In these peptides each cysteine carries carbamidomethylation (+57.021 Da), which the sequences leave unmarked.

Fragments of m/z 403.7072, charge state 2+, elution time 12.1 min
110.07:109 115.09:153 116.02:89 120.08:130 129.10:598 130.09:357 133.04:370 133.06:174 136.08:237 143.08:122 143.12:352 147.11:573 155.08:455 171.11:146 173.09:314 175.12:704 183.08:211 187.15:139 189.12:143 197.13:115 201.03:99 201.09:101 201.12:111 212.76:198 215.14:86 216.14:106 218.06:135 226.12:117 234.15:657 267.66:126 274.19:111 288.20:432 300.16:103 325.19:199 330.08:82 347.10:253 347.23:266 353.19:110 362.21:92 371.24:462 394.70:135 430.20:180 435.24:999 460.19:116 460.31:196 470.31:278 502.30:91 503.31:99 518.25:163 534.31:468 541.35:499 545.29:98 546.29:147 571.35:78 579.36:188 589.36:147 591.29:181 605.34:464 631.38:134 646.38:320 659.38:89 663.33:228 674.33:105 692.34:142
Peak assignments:
- 147.11: y1+
- 234.15: y2+
- 347.23: y3+
- 460.31: y4+
- 589.36: y5+
- 646.38: y6+
- 218.06: b2+
- 347.10: b3+
- 460.19: b4+
- 129.10: y1-H2O+
- 130.09: y1-NH3+
- 216.14: y2-H2O+
- 571.35: y5-H2O+
- 133.04: a1+
- 394.70: parent-H2O++
- 300.16: GEL internal
Call: CGELLSK - 99%
Mods: only the fixed ones
Molecular formula: C33H59N9O12S
Theoretical neutral mass: 805.4004 Da
Intensity explained: 30%
Backbone bonds with an ion: 6 of 6
Neutral mass: 805.400 Da

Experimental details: The sample comes from Danio rerio. Sample details: material: gastrointestinal tract. The digestion used trypsin. Recorded with HCD fragmentation (instrument: Q Exactive HF).